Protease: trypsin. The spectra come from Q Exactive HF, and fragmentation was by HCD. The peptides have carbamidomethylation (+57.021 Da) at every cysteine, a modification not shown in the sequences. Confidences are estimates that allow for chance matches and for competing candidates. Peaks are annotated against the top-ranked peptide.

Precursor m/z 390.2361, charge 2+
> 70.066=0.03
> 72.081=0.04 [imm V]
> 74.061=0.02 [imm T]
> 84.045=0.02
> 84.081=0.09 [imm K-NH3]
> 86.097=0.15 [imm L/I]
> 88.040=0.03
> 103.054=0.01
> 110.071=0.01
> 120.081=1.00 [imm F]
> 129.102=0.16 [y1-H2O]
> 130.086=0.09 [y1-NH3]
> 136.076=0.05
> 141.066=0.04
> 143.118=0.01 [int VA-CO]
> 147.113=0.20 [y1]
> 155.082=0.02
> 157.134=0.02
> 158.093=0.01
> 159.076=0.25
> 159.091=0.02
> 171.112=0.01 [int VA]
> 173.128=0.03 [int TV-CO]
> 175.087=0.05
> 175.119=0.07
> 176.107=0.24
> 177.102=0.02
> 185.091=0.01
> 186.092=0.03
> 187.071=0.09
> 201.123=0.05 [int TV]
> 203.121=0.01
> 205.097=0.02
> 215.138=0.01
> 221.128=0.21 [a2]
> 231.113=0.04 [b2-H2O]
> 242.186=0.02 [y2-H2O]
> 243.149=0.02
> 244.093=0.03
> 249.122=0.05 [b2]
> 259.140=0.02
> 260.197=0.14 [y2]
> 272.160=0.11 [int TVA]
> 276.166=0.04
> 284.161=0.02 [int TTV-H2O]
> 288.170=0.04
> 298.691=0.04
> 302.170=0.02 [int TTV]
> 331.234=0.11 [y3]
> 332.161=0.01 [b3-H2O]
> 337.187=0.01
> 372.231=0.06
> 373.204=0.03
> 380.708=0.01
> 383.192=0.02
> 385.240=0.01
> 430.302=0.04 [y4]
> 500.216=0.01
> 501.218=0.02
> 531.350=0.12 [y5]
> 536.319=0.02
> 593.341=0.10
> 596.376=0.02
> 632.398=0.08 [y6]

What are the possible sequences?
FTTVALK (prob. 99%)

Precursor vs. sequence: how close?
The m/z should be 390.2367 in theory, so the error is -1.6 ppm.

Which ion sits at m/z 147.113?
m/z 147.113 represents y1, namely the last residue (K), charge 1+.

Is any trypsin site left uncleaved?
Missed cleavages: none.

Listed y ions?
y1, y2, y3, y4, y5 and y6.